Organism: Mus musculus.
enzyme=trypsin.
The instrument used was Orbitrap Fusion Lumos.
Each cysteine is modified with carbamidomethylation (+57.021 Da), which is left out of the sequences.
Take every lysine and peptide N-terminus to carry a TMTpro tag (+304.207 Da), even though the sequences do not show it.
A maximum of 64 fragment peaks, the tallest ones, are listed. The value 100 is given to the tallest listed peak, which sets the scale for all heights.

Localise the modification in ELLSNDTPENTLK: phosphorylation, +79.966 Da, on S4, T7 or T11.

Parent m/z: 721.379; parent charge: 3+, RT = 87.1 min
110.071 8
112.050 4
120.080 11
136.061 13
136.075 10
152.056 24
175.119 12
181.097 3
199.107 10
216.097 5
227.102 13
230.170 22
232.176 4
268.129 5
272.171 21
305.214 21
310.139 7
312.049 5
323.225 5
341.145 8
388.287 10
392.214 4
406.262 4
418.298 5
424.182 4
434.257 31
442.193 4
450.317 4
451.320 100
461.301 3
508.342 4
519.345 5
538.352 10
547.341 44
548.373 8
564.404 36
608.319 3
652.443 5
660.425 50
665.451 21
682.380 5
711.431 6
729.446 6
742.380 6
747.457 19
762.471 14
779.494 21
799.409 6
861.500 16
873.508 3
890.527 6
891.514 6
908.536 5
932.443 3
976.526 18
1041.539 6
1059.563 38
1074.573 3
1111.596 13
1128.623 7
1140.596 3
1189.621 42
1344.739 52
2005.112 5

The site turns out to be T7: ELLSNDT[Phospho]PENTLK. Evidence: b4 at 747.457, b5 at 861.500 and b6 at 976.526. Fits T7. Does not fit S4. T7 fits y3 at 665.451, y4 at 779.494 and y5 at 908.536; the alternative, T11, fails to.

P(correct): 99%
Marked peaks: 451.320 y1, 564.404 y2, 665.451 y3, 779.494 y4, 908.536 y5, 434.257 b1, 547.341 b2, 660.425 b3, 747.457 b4, 861.500 b5, 976.526 b6, 762.471 y4-NH3, 890.527 y5-H2O, 891.514 y5-NH3, 729.446 b4-H2O, 1059.563 b7-H3PO4, 406.262 a1, 519.345 a2, 199.107 internal PE-CO, 216.097 internal NT, 227.102 internal PE, 341.145 internal PEN, 442.193 internal PENT, 305.214 whole tag